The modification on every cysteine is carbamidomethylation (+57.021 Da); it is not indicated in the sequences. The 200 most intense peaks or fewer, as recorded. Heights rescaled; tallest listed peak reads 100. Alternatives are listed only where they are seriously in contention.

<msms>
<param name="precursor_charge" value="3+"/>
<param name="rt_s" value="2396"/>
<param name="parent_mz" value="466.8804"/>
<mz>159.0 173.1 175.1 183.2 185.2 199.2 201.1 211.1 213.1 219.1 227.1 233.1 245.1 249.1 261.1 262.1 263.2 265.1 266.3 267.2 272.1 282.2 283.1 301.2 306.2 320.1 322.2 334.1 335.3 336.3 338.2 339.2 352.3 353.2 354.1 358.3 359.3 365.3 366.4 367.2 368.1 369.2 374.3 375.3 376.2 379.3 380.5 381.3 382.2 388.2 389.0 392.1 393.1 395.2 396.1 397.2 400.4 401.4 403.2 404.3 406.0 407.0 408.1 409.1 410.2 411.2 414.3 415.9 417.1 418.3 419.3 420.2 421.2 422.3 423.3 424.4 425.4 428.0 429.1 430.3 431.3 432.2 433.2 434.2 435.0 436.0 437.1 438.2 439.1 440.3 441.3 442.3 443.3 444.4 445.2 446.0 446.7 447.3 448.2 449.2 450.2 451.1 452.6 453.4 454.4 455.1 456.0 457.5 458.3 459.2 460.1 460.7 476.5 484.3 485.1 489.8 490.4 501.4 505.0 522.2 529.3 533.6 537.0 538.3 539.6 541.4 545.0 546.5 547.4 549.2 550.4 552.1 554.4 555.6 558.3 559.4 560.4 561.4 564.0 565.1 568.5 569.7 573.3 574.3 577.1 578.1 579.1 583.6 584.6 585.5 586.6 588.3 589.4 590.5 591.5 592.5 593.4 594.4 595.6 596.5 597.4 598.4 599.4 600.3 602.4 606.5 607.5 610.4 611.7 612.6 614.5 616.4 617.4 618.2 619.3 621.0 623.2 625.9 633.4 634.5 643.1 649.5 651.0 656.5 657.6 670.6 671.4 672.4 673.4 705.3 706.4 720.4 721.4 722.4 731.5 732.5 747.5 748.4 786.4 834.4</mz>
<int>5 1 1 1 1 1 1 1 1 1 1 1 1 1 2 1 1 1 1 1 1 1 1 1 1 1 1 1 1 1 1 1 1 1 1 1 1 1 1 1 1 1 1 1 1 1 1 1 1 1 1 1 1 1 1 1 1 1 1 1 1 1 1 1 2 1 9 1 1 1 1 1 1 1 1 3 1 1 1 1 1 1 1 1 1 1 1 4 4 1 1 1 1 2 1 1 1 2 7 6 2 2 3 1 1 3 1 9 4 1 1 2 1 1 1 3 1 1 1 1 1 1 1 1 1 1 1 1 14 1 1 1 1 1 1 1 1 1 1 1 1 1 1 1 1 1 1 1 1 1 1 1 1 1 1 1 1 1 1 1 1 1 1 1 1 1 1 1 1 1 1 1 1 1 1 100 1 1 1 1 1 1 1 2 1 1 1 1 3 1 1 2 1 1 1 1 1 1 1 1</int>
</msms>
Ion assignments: [(424.4, "y7²⁺"), (489.8, "y8²⁺ +M"), (547.4, "y9²⁺ +D"), (621.0, "y10²⁺ +F"), (414.3, "y10³⁺"), (656.5, "y11²⁺ +A"), (438.2, "y11³⁺"), (159.0, "b2 +SA")]
Rank 1: SAFDMSHGFFPR - 0.99
Modifications: none | Theoretical neutral mass: 1397.6187 Da | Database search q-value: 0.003 | Neutral mass: 1397.619 Da | Stretches of unproven order: S6-R12

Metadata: Conditions of this sample: run type: standard; material: synthetic tryptic peptide pool. Which instrument and fragmentation? Orbitrap Fusion ETD and CID. The fragment scans are low resolution (about ±0.5 m/z). No biological sample was used; the peptides were synthesised.